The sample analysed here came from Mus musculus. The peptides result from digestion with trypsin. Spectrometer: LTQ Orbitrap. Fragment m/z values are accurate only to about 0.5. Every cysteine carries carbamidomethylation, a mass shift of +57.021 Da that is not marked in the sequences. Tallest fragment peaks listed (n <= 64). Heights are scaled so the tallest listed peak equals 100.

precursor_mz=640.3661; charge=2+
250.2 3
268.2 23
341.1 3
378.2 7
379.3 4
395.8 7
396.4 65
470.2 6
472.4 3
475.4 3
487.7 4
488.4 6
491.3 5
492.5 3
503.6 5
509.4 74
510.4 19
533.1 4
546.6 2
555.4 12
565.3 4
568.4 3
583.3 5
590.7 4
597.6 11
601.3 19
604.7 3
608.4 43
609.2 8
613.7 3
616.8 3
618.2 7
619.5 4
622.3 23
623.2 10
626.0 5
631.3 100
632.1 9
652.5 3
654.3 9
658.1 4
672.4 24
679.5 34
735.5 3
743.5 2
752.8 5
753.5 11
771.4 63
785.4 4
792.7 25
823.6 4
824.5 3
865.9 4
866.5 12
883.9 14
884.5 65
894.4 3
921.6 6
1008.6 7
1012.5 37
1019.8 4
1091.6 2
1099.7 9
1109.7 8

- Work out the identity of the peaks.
  268.2: y2 | 396.4: y3 | 509.4: y4 | 608.4: y5 | 679.5: y6 | 792.7: y7 | 921.6: y8 | 1008.6: y9 | 1109.7: y10 | 555.4: y10^2 | 488.4: b5 | 601.3: b6 | 672.4: b7 | 771.4: b8 | 884.5: b9 | 1012.5: b10 | 1099.7: b11 | 250.2: y2-18 | 378.2: y3-18 | 491.3: y4-18 | 1091.6: y10-18 | 470.2: b5-18 | 583.3: b6-18 | 753.5: b8-18 | 866.5: b9-18 | 743.5: a8 | 631.3: p-18^2 | 510.4: y4 M+1 | 609.2: y5 M+1

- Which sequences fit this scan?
  AVTSEIAVLQSR[Label:13C(6)]
How sure: 99%

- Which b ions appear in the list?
  b5, b6, b7, b8, b9, b10 and b11.

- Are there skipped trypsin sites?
  No.

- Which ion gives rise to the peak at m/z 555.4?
  m/z: 555.4 | Ion: y10^2 | Description: the last 10 residues (TSEIAVLQSR), charge 2+